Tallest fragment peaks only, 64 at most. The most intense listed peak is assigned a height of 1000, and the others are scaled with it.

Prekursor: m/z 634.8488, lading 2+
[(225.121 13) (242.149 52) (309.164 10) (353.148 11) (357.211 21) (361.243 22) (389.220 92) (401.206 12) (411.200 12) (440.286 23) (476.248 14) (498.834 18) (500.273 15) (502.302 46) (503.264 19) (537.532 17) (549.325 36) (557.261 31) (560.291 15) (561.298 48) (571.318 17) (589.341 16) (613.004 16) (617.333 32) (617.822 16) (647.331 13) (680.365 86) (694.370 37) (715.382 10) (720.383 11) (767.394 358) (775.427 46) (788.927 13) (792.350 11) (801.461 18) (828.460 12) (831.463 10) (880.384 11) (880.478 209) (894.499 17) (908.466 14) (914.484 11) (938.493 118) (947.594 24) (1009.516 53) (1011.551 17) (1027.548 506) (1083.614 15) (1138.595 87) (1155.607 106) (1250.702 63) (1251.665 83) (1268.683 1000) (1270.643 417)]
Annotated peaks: [(361.243, "y2"), (549.325, "y4"), (680.365, "y5"), (767.394, "y6"), (880.478, "y7"), (1027.548, "y8"), (1155.607, "y9"), (242.149, "b2"), (389.220, "b3"), (502.302, "b4"), (589.341, "b5"), (720.383, "b6"), (908.466, "b8"), (1138.595, "y9-NH3"), (225.121, "b2-NH3"), (571.318, "b5-H2O"), (476.248, "int QFLS")]
Candidates: {"IQFLSMSTK[+86.0368]K": "very likely"}
Mods: hydroxyisobutyrylation on K9 | Chemical formula: C57H97N13O17S | Calculated mass: 1267.6846 Da | Precursor error: -1.2 ppm | Explained intensity: 42% | Precursor neutral mass: 1267.683 Da

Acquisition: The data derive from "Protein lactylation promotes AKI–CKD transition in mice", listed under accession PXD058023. In terms of species, the sample is from Mus musculus. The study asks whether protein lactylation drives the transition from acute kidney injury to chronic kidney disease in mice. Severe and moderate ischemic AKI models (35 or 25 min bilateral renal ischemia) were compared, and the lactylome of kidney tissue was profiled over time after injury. The sample: material: kidney. The digest was prepared with trypsin. The experiment used timsTOF Pro as its mass spectrometer. The peak lists were processed by MaxQuant, which moves fragments of known charge to their 1+ m/z.